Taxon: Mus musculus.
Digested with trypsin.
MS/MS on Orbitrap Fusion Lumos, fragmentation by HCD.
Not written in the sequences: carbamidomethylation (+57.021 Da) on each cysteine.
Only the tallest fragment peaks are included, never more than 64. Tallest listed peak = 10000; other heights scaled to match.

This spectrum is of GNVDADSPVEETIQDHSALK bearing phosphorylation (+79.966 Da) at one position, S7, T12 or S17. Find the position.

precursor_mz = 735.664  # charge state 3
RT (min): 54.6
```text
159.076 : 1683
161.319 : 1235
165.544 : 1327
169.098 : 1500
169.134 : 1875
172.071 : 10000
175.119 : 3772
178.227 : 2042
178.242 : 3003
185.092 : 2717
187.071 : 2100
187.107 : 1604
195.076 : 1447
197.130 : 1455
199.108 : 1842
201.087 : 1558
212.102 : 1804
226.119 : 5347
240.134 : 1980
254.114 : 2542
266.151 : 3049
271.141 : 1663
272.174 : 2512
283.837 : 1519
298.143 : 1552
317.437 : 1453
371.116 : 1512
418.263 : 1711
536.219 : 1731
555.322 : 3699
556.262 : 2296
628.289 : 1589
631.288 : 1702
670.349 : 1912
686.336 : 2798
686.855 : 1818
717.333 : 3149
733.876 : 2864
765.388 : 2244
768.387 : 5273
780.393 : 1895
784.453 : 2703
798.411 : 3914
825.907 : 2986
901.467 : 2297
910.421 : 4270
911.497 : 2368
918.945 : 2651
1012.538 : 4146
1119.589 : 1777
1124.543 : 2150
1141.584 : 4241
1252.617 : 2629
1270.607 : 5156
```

S7 bears the modification, and the peptide is GNVDADS(+79.97)PVEETIQDHSALK. There is a fit between y9 at 1012.538, y10 at 1141.584 and y11 at 1270.607 and S7, and none between y9 at 1012.538, y10 at 1141.584 and y11 at 1270.607 and T12. Fits S7, not S17: y9 at 1012.538, y10 at 1141.584 and y11 at 1270.607.

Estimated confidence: 99%
Peak annotations:
159.08 → SA internal
169.13 → PV-CO internal
172.07 → b2
187.07 → DA internal
197.13 → PV internal
254.11 → b3-NH3
271.14 → b3
418.26 → y4
555.32 → y5
556.26 → PVEET internal
670.35 → y6
733.88 → y13^2+
768.39 → y14-H3PO4^2+
780.39 → y7-H2O
798.41 → y7
825.91 → y15-H3PO4^2+
910.42 → y16^2+
911.50 → y8
918.95 → y17-H3PO4^2+
1012.54 → y9
1124.54 → y10-NH3
1141.58 → y10
1252.62 → y11-H2O
1270.61 → y11